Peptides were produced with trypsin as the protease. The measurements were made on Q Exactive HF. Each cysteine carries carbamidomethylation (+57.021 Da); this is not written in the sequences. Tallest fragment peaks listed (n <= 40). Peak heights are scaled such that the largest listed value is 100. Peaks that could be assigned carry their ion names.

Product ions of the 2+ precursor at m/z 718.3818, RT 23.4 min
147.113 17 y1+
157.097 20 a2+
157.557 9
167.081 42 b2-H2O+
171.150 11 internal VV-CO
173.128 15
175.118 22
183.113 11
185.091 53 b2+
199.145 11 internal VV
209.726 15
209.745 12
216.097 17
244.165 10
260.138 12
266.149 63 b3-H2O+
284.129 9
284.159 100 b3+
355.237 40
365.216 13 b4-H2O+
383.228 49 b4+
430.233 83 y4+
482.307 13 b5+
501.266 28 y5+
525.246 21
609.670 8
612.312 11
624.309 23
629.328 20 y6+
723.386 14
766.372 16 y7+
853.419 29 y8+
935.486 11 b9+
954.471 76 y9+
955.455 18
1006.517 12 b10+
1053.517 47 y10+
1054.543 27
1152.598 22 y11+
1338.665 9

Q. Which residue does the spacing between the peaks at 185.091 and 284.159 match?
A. For a gap of 99.068, the match is valine (V), with residue mass 99.068.

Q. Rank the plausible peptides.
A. PSVVVTSHQAPGEK - 99%

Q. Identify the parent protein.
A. Zinc-alpha-2-glycoprotein (AZGP1, P25311), residues 207 to 220.

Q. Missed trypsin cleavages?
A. Missed sites: 0.

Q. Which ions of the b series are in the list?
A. b2, b3, b4, b5, b9 and b10.

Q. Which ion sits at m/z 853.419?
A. The annotation at m/z 853.419 is y8+, which stands for the last 8 residues (SHQAPGEK), charge 1+.